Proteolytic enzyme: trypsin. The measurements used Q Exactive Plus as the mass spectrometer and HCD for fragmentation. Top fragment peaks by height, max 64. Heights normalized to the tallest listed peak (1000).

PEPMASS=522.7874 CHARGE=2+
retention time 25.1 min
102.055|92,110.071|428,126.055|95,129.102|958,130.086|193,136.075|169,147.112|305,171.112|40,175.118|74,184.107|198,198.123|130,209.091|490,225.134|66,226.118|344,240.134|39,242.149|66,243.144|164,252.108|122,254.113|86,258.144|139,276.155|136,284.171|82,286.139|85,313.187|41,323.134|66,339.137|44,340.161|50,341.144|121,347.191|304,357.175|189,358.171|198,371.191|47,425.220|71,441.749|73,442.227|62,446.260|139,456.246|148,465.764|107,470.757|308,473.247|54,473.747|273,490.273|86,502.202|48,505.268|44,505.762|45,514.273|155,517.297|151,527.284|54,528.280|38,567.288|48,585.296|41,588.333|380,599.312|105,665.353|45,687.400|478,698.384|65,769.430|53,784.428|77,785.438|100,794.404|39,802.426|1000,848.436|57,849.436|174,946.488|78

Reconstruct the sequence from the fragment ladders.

Precursor m/z 522.7874 at 2+ works out to 1043.560 Da neutral mass.

Stepping through the y ions from the C-terminus, beginning from water plus a proton (19.018):
y1 147.112: +128.094 = K
y2 276.155: +129.043 = E
y3 347.191: +71.036 = A
y4 446.260: +99.069 = V
y5 517.297: +71.037 = A
y6 588.333: +71.036 = A
y7 687.400: +99.067 = V
y8 802.426: +115.026 = D
Gap from the last y ion to MH+: 242.14 = a gap (could be E + L/I, or K + N, in either order)

b ions, from the N-terminus, starting at a proton (1.007):
b2 243.144: +242.137 = a gap (could be E + L/I, or K + N, in either order)
b3 358.171: +115.027 = D
b5 528.280: +170.109 = a gap (could be A + V, or G + L/I, in either order)
b6 599.312: +71.032 = A
b7 698.384: +99.072 = V
What remains between the final b ion and the whole peptide (MH+, less water)? 328.17 = unidentified residues

Putting the steps together: [242.137]DVAAVAEK. This is not a full sequence.

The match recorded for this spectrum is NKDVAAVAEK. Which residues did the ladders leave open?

NK accounts for the 242.137 gap (calc. 242.138).
Calculated mass 1043.561 Da; observed 1043.560 Da.

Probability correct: 0.99
Ion assignments:
| m/z | ion |
|---|---|
| 102.055 | E immonium |
| 129.102 | y1-H2O |
| 130.086 | y1-NH3 |
| 147.112 | y1 |
| 171.112 | VA internal |
| 225.134 | b2-H2O |
| 226.118 | b2-NH3 |
| 242.149 | VAA internal |
| 243.144 | b2 |
| 258.144 | y2-H2O |
| 276.155 | y2 |
| 286.139 | DVA internal |
| 313.187 | AAVA internal |
| 340.161 | b3-H2O |
| 341.144 | b3-NH3 |
| 347.191 | y3 |
| 357.175 | DVAA internal |
| 358.171 | b3 |
| 371.191 | AVAE internal |
| 446.260 | y4 |
| 465.764 | y9^2 |
| 514.273 | parent-NH3^2 |
| 517.297 | y5 |
| 528.280 | b5 |
| 588.333 | y6 |
| 599.312 | b6 |
| 687.400 | y7 |
| 698.384 | b7 |
| 802.426 | y8 |